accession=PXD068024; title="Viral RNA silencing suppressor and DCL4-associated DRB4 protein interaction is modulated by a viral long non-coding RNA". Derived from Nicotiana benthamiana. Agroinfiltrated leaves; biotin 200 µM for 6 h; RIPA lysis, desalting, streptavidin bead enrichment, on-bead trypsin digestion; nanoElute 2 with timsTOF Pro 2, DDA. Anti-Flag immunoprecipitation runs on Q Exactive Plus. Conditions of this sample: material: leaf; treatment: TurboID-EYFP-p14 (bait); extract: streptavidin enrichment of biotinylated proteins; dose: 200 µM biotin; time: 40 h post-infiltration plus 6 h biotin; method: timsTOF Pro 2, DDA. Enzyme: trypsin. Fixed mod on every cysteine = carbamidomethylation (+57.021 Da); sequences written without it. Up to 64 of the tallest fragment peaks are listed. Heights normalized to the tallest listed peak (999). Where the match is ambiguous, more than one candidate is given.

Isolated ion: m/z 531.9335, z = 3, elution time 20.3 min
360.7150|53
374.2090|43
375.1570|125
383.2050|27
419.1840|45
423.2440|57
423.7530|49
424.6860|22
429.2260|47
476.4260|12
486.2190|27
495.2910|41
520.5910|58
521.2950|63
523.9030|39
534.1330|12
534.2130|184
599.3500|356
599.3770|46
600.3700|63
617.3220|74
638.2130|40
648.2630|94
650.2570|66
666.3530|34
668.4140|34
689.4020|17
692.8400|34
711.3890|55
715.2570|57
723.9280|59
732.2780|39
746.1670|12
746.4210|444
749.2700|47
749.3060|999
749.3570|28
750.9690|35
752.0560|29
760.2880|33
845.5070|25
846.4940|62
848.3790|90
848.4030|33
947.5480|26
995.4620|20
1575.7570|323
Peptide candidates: {"KGVSINFVTNDDER": "strong"}
Precursor error: -0.5 ppm
Matched intensity: 59%
Cleavages seen: 6 of 13
Observed mass: 1592.779 Da
Fragment ions:
| m/z | ion |
|---|---|
| 375.16 | y6²⁺ |
| 419.18 | y3 |
| 423.24 | b8²⁺ |
| 424.69 | y7²⁺ |
| 534.21 | y4 |
| 599.35 | b6 |
| 648.26 | y5 |
| 732.28 | y6-NH3 |
| 746.42 | b7 |
| 749.31 | y6 |
| 848.38 | y7 |
| 995.46 | y8 |